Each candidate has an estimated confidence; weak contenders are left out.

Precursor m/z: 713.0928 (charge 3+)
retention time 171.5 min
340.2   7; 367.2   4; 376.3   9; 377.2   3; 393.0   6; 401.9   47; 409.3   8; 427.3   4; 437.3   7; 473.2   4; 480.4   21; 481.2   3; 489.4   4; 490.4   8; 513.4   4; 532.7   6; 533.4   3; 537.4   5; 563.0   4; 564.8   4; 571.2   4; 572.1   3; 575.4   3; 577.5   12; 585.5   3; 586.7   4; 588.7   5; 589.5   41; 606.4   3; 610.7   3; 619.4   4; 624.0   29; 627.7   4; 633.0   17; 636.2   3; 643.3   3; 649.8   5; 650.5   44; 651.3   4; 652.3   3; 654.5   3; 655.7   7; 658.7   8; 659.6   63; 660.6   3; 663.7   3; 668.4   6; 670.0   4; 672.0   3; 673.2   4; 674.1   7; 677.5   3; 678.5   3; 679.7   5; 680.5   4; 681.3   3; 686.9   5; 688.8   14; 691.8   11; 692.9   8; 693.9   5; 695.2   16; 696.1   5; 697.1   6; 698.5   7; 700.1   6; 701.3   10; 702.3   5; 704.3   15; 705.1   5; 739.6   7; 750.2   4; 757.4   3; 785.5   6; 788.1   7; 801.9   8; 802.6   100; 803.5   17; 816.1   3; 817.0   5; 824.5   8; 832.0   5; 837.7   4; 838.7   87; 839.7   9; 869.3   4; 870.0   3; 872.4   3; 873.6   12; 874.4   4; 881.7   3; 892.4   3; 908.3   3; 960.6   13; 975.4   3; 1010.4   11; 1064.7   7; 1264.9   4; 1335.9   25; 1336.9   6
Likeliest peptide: [TMT6plex]-LLSPVVPQ[Deamidated]ISAPQSNK[TMT6plex]
P(correct): 98%
Next best: none
Modified residues: a TMT 6/10/11-plex tag on the N-terminus, deamidation on Q8 and a TMT 6/10/11-plex tag on K16
Precursor error: +0.3 ppm
Intensity explained: 59%
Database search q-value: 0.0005
Source protein: Nuclear pore complex protein Nup93 (NUP93, Q8N1F7)
Species: Homo sapiens
Stretches of unproven order: L1-V5, P7-Q8, P12-Q13
Interpreted peaks:
- 376.3: y1+
- 490.4: y2+
- 577.5: y3+
- 802.6: y5+
- 401.9: y5++
- 873.6: y6+
- 960.6: y7+
- 537.4: y8++
- 650.5: y10++
- 700.1: y11++
- 739.6: b5+
- 838.7: b6+
- 1064.7: b8+
- 589.5: b9++
- 1264.9: b10+
- 633.0: b10++
- 1335.9: b11+
- 824.5: b14++
- 624.0: b10-H2O++
- 659.6: b11-H2O++
- 377.2: y1+ iso1
- 803.5: y5+ iso1
- 839.7: b6+ iso1
- 874.4: y6+ iso1
- 1336.9: b11+ iso1

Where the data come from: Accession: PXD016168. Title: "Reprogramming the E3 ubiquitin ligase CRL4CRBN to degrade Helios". Source organism: Homo sapiens. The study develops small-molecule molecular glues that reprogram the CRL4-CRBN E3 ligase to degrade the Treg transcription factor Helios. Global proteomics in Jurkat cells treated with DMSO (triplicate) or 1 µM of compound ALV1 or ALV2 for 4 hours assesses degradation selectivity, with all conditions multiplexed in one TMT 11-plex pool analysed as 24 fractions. Sample details: run type: fraction series; strain: Jurkat; material: cells; health: T-cell acute lymphoblastic leukemia cell line; time: 4 hours; tmt channels: vehicle (DMSO) x3, ALV1 1 µM, ALV2 1 µM; fraction: 14. Cleaved with trypsin. Instrument = Orbitrap Fusion Lumos; fragmentation = CID. Fragments were measured at unit resolution, so match them within 0.5 m/z.